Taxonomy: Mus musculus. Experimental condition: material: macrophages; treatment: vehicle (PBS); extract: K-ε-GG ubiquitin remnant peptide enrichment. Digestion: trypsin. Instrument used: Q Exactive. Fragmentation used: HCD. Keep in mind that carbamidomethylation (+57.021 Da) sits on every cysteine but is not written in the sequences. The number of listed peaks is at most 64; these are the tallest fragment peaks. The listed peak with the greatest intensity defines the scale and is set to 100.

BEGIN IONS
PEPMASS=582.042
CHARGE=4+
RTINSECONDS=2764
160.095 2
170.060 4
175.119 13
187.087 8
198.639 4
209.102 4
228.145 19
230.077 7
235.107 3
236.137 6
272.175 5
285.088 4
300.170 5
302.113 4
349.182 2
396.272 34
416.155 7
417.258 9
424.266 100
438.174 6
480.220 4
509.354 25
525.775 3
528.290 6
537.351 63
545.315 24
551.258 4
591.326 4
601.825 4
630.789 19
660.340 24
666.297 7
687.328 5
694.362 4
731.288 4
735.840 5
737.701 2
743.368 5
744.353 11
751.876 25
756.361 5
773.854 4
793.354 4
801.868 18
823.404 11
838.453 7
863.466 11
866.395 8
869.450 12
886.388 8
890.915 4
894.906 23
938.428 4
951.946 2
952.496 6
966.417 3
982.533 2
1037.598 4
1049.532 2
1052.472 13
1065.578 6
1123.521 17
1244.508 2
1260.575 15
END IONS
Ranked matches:
- RAPVIWDNIHANDYDQK(+114.04)R | 99%
PTMs: a diglycine remnant of ubiquitin on K17 | Chemical formula: C101H153N33O31 | Matched intensity: 84% | Cleavages seen: 15 of 17 | Protein: Protein O-GlcNAcase (Oga, Q9EQQ9) | Measured neutral mass: 2324.139 Da | Order not fixed by the main ion series: R1-A2, P3-V4
Labelled peaks: [(175.119, "y1"), (209.102, "internal HA"), (228.145, "b2"), (230.077, "internal DN"), (272.175, "internal IW-CO"), (300.170, "internal IW"), (302.113, "internal WD"), (396.272, "a4"), (416.155, "internal WDN"), (417.258, "y2"), (424.266, "b4"), (438.174, "internal HAND"), (480.220, "internal DNIH"), (509.354, "a5"), (528.290, "y3-NH3"), (537.351, "b5"), (545.315, "y3"), (601.825, "b10(2+)"), (630.789, "y9(2+)"), (660.340, "y4"), (687.328, "y10(2+)"), (694.362, "b12(2+)"), (735.840, "y11-NH3(2+)"), (743.368, "b13-NH3(2+)"), (744.353, "y11(2+)"), (751.876, "b13(2+)"), (793.354, "y12-NH3(2+)"), (801.868, "y12(2+)"), (823.404, "y5"), (838.453, "b7"), (886.388, "y13-NH3(2+)"), (890.915, "b15(2+)"), (894.906, "y13(2+)"), (938.428, "y6"), (952.496, "b8"), (1052.472, "y7"), (1065.578, "b9"), (1123.521, "y8"), (1260.575, "y9")]